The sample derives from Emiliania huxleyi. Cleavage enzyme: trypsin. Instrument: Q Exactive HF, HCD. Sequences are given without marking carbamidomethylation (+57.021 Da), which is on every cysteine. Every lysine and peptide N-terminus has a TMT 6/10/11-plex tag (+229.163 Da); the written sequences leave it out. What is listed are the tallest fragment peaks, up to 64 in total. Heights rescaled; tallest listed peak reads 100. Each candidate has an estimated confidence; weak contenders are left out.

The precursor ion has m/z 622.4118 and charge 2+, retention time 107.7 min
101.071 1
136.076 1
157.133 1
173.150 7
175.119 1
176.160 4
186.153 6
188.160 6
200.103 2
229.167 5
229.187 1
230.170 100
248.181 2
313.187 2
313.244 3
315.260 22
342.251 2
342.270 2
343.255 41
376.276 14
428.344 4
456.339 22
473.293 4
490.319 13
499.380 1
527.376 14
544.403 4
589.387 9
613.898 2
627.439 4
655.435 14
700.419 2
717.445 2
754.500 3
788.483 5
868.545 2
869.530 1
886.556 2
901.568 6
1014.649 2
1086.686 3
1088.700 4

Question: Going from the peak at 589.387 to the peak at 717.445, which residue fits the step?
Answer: The gap comes to 128.058. The residue that fits is glutamine (Q), residue mass 128.059.

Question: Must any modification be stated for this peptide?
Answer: No, there is none to report.

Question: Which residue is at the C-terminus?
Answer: Lysine, i.e. K.

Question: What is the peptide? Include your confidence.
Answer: LLAQVNK - 0.98

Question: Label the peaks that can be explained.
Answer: {"101.071": "Q immonium", "200.103": "AQ internal", "230.170": "intact tag", "313.187": "LAQ internal", "315.260": "a1", "343.255": "b1", "376.276": "y1", "428.344": "a2", "456.339": "b2", "473.293": "y2-NH3", "490.319": "y2", "499.380": "a3", "527.376": "b3", "589.387": "y3", "613.898": "precursor-NH3^2", "627.439": "a4", "655.435": "b4", "700.419": "y4-NH3", "717.445": "y4", "754.500": "b5", "788.483": "y5", "868.545": "b6", "901.568": "y6"}

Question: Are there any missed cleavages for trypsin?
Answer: No site was missed.